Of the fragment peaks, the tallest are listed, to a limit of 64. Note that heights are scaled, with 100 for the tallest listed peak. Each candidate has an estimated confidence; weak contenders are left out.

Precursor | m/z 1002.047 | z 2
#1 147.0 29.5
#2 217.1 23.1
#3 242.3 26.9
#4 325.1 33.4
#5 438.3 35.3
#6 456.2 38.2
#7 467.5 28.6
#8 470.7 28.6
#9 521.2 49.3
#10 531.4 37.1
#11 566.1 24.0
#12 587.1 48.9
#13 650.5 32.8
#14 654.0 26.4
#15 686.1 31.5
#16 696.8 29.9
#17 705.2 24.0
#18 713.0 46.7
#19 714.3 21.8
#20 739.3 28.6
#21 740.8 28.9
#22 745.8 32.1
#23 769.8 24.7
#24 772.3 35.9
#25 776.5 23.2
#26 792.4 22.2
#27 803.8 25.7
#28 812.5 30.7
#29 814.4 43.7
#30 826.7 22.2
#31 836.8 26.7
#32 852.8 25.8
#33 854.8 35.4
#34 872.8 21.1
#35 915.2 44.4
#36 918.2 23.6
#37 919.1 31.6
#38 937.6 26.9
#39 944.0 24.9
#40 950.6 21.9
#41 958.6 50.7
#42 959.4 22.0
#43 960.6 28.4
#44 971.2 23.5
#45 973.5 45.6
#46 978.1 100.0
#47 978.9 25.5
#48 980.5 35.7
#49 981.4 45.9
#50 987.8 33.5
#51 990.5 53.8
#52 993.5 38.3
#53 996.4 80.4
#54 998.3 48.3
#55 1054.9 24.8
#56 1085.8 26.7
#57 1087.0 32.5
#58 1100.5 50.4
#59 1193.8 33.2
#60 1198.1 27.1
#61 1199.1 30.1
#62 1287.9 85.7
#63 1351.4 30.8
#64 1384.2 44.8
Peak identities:
- y4, 531.4
- y6 +LQ, 772.3
- y8 +SV, 958.6
- y11 +SEI, 1287.9
- b4, 456.2
- b16++, 915.2
- b3-H2O, 325.1
- b4-H2O, 438.3
- y8 M+1, 959.4
Putative IDs:
#1 [Carbamyl]-VLSLMESEISVLQVEKR (90%)
Formula: C86H151N23O29S | Calculated monoisotopic mass: 2002.0769 Da | Explained intensity: 17% | Cleavages seen: 6 of 16 | Species: Methylorubrum extorquens | Measured neutral mass: 2002.079 Da

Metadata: Sampled organism(s): Methylorubrum extorquens PA1. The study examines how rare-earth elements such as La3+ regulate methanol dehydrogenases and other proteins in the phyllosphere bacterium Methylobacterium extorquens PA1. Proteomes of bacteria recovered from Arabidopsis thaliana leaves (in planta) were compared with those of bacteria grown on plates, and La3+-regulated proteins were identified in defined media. Experimental condition: strain: PA1; material: bacterial cells. Cleaved with trypsin. Acquisition: HCD on Orbitrap Fusion. Low-resolution MS/MS; allow 0.5 m/z on fragment masses.